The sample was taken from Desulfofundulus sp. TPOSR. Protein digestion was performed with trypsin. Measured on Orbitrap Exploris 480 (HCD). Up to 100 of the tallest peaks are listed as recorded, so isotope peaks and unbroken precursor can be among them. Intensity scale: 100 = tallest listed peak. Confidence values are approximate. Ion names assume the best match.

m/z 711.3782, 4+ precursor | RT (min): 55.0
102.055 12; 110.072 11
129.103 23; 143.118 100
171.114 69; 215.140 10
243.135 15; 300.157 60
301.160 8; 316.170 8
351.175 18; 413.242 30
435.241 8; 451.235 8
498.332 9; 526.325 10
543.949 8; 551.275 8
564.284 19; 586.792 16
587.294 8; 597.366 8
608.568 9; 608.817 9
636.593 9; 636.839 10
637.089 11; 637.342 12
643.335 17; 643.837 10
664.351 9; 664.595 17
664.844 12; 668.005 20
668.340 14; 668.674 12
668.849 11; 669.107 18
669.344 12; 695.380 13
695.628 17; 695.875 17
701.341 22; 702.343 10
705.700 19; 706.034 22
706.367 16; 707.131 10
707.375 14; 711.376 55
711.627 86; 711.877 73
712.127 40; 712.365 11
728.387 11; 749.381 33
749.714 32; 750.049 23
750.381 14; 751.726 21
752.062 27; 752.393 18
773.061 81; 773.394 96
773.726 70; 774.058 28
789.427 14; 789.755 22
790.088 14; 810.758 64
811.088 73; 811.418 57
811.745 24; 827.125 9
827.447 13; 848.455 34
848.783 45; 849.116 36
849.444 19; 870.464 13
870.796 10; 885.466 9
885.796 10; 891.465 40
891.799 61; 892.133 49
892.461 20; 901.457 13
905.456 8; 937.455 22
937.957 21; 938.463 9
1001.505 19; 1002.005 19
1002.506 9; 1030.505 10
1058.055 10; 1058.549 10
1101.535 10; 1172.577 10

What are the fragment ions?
[(435.241, "y3 +LM[Oxidation]R"), (564.284, "y4 +E"), (701.341, "y5 +H"), (351.175, "y5^2"), (901.457, "y7 +SL"), (451.235, "y7^2"), (1030.505, "y8 +E"), (1101.535, "y9 +A"), (551.275, "y9^2"), (1172.577, "y10 +A"), (586.792, "y10^2"), (643.335, "y11^2 +L"), (543.949, "y14^3 +SEK"), (937.455, "y16^2 +ED"), (1001.505, "y17^2 +K"), (668.005, "y17^3"), (1058.055, "y18^2 +L"), (705.700, "y18^3"), (749.381, "y19^3 +M"), (773.061, "y20^3 +A"), (810.758, "y21^3 +L"), (848.455, "y22^3 +L"), (636.593, "y22^4"), (891.465, "y23^3 +E"), (668.849, "y23^4"), (171.114, "b2 +GL"), (300.157, "b3 +E"), (413.242, "b4 +L"), (526.325, "b5 +L"), (597.366, "b6 +A"), (637.342, "y5-CH4SO"), (905.456, "y16-CH4SO^2"), (827.447, "b15-NH3^2"), (143.118, "a2"), (498.332, "a5"), (695.380, "parent-CH4SO^4"), (711.376, "parent^4"), (215.140, "int LE-CO"), (243.135, "int LE"), (316.170, "int LAM"), (102.055, "immonium E"), (110.072, "immonium H"), (301.160, "b3 13C"), (587.294, "y10^2 13C"), (636.839, "y22^4 13C"), (637.089, "y22^4 13C2"), (643.837, "y11^2 13C"), (668.340, "y17^3 13C"), (668.674, "y17^3 13C2"), (695.628, "parent-CH4SO^4 13C"), (695.875, "parent-CH4SO^4 13C2"), (702.343, "y5 13C"), (706.034, "y18^3 13C"), (706.367, "y18^3 13C2"), (711.627, "parent^4 13C"), (711.877, "parent^4 13C2"), (712.127, "parent^4 13C3"), (749.714, "y19^3 13C"), (750.049, "y19^3 13C2"), (750.381, "y19^3 13C3"), (773.394, "y20^3 13C"), (773.726, "y20^3 13C2"), (774.058, "y20^3 13C3"), (811.088, "y21^3 13C"), (811.418, "y21^3 13C2"), (811.745, "y21^3 13C3"), (848.783, "y22^3 13C"), (849.116, "y22^3 13C2"), (849.444, "y22^3 13C3"), (891.799, "y23^3 13C"), (892.133, "y23^3 13C2"), (892.461, "y23^3 13C3"), (937.957, "y16^2 13C"), (938.463, "y16^2 13C2"), (1002.005, "y17^2 13C"), (1002.506, "y17^2 13C2"), (1058.549, "y18^2 13C")]

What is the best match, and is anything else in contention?
GLELLAMLKEDSEKLAAESLHELM[Oxidation]R (very high)